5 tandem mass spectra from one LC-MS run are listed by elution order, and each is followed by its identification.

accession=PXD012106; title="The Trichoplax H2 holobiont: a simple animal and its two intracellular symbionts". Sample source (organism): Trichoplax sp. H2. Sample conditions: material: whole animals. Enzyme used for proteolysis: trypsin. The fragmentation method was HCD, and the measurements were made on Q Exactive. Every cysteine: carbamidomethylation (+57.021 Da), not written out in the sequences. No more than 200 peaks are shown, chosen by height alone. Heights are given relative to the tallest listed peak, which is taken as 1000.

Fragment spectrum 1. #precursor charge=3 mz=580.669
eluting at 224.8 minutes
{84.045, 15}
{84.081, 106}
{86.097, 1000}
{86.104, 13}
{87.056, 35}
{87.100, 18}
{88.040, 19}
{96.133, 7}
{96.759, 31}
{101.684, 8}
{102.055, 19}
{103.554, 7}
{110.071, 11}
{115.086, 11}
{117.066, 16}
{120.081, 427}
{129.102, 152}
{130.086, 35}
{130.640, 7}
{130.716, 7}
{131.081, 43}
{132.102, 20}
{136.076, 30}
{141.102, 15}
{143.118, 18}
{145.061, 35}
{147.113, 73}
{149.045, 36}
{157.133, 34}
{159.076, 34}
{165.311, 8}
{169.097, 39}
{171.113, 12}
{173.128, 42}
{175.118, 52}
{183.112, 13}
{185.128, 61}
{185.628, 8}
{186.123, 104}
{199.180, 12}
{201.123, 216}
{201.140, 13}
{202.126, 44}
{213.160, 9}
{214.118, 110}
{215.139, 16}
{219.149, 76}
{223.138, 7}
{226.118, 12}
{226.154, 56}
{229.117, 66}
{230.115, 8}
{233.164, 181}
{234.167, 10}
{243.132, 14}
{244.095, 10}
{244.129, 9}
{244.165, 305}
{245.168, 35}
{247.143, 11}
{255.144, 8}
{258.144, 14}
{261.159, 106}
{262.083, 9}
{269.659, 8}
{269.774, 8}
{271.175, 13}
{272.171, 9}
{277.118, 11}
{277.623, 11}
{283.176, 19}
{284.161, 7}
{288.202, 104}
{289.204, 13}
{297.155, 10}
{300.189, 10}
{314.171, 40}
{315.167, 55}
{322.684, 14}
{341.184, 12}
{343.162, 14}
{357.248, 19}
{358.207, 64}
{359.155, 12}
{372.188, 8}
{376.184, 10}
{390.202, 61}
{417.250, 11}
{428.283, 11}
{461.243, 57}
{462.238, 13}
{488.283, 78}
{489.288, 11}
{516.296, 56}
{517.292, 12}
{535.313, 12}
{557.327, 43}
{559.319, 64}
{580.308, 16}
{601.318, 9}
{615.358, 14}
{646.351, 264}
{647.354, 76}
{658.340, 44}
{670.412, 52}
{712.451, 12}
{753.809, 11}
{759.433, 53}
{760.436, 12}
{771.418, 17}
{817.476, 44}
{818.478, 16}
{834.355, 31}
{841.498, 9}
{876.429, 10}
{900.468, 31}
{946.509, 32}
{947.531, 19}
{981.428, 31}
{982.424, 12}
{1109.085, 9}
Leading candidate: SGLNSIVVEEIKIPNK
Confidence in the match: 90%
Ions assigned:
y1	147.113
y2++	131.081
y3	358.207
y9++	535.313
b2	145.061
b3	258.144
b4	372.188
y1-H2O	129.102
y1-NH3	130.086
y2-NH3	244.129
y3-NH3	341.184
a2	117.066
LNS-H2O internal	297.155
SIV internal	300.189
LNS internal	315.167
imm. E-H2O	84.045
imm. K-NH3	84.081
imm. L/I	86.097
imm. N	87.056
imm. E	102.055
imm. L/I isotope	87.100
Further peaks fit a co-eluting peptide: GGVEFIEAIPK [z=2] - b3 214.118, y2 244.165, b4 343.162, y3 357.248, y4 428.283, y5 557.327, y6 670.412, y7 817.476

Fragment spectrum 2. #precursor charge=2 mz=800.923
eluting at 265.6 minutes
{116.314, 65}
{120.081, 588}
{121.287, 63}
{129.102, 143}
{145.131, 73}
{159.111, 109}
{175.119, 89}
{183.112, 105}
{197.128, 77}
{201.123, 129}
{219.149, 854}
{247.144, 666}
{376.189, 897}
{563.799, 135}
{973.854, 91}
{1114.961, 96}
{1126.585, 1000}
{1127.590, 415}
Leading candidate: FVEVPYTQTTLFR
Confidence in the match: 90%
Ions assigned:
y1	175.119
y9	1126.585
y9++	563.799
b2	247.144
b3	376.189
a2	219.149
VP internal	197.128
imm. F	120.081
y9 isotope	1127.590

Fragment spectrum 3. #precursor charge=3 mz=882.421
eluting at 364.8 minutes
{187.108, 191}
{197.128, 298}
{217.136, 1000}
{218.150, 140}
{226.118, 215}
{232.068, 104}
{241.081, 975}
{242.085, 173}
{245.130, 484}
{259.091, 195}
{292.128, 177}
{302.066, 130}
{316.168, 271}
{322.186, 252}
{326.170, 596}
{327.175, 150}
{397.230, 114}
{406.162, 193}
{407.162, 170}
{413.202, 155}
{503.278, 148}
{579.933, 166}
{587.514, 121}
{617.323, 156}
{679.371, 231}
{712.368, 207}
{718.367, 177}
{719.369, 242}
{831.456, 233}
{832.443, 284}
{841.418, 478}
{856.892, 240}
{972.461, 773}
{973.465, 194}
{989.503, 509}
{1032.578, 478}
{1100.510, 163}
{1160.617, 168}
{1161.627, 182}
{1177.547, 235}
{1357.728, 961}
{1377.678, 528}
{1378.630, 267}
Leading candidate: MLAASAHLGTTNVDYQMEQYVFR
Confidence in the match: 90%
Ions assigned:
y2	322.186
y5	712.368
y6	841.418
y7	972.461
y8	1100.510
y10	1378.630
b2	245.130
b3	316.168
a2	217.136
y7 isotope	973.465

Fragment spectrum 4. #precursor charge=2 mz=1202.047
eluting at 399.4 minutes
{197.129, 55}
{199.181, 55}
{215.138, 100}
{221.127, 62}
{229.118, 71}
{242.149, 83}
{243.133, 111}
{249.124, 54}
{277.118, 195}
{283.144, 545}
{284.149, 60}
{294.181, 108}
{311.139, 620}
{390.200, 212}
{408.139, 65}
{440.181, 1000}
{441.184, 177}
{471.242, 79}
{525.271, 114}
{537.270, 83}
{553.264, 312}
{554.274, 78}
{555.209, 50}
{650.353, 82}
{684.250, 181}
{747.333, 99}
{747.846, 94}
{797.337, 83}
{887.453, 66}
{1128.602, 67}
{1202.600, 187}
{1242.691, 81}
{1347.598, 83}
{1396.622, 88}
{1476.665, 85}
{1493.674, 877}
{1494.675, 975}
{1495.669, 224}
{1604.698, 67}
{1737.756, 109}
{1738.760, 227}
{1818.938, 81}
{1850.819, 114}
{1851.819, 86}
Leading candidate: YFEIIDEPPYCYYLNEFK
Confidence in the match: 99%
Ions assigned:
y2	294.181
y4	537.270
y5	650.353
y10	1396.622
y11	1493.674
y11++	747.333
y13	1737.756
y14	1850.819
b2	311.139
b3	440.181
b4	553.264
y12-H2O	1604.698
a2	283.144
a4	525.271
EI-CO internal	215.138
ID internal	229.118
EI internal	243.133
FE-CO internal	249.124
FE internal	277.118
FEI internal	390.200
EIID internal	471.242
a2 isotope	284.149
b3 isotope	441.184
y11 isotope	1494.675
y11 2nd isotope	1495.669
y13 isotope	1738.760
y14 isotope	1851.819

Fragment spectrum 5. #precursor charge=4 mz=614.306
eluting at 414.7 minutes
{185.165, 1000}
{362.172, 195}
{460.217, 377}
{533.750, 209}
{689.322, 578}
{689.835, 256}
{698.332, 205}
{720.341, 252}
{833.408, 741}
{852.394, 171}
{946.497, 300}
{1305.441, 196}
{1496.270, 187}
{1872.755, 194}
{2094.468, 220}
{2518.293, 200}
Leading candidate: HLSDHLSEFVETILDDLQQSK
Confidence in the match: 90%
Ions assigned:
y7	833.408
y8	946.497
b8++	460.217
b9++	533.750
b12++	698.332
b12-H2O++	689.322